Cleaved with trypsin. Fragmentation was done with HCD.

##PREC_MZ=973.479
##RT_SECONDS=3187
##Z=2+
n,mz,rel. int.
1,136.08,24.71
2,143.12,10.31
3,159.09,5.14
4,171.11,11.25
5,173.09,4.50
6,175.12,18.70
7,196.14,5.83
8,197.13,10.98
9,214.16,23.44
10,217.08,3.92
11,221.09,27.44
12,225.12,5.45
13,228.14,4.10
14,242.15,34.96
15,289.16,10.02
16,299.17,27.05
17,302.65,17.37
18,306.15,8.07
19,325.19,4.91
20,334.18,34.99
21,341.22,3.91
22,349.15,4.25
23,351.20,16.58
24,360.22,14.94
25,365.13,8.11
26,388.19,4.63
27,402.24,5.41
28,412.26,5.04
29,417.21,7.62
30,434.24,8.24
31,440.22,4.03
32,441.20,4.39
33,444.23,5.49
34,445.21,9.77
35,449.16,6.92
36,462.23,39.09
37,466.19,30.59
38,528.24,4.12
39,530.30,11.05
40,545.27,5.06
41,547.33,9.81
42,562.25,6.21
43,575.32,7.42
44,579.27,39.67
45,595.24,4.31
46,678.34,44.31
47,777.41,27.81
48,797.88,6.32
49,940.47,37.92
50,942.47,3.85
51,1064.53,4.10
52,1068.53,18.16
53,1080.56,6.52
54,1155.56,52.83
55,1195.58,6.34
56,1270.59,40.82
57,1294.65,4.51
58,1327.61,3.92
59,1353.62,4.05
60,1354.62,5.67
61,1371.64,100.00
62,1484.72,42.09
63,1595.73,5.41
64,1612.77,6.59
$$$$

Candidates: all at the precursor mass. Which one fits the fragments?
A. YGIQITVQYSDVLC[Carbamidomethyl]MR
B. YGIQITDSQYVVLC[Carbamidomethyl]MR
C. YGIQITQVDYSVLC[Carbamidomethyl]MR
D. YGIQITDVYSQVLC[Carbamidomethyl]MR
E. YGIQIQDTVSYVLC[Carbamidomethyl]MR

It is B, YGIQITDSQYVVLC[Carbamidomethyl]MR. Counting the matched b and y ions gives 12 for A, 16 for B, 12 for C, 13 for D and 11 for E.

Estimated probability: 99%
Fragment annotation: 136.08 imm Y, 143.12 internal GI-CO, 171.11 internal GI, 175.12 y_1, 214.16 internal IQ-CO, 217.08 internal TD, 221.09 b_2, 242.15 internal IQ, 299.17 internal GIQ, 334.18 b_3, 412.26 internal GIQI, 434.24 a_4, 444.23 b_4-H2O, 445.21 b_4-NH3, 449.16 y_3-NH3, 462.23 b_4, 466.19 y_3, 562.25 y_4-NH3, 575.32 b_5, 579.27 y_4, 678.34 y_5, 777.41 y_6, 797.88 y_13-H2O(2+), 940.47 y_7, 1068.53 y_8, 1155.56 y_9, 1270.59 y_10, 1353.62 y_11-H2O, 1354.62 y_11-NH3, 1371.64 y_11, 1484.72 y_12, 1612.77 y_13